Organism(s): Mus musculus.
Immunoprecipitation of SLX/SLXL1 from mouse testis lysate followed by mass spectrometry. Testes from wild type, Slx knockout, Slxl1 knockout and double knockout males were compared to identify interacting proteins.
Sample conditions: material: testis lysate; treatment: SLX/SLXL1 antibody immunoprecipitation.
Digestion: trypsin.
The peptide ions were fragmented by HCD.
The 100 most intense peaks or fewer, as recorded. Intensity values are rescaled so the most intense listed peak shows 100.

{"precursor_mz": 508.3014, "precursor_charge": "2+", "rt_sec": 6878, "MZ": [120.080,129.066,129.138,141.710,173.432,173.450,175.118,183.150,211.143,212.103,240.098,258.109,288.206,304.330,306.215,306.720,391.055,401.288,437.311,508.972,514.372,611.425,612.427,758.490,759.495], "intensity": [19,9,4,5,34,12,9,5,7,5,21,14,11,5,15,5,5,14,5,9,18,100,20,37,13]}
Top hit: EQFPLLLR - 0.99
Mods: none; Formula: C48H78N12O12; Monoisotopic mass: 1014.5862 Da; Intensity explained: 78%; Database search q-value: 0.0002; Organism: Mus musculus
Fragment assignments:
imm. F	120.080
y1	175.118
internal PL-CO	183.150
internal PL	211.143
b2-H2O	240.098
b2	258.109
y2	288.206
y5(2+)	306.215
y5(2+) 13C	306.720
y3	401.288
internal PLLL	437.311
y4	514.372
y5	611.425
y5 13C	612.427
y6	758.490
y6 13C	759.495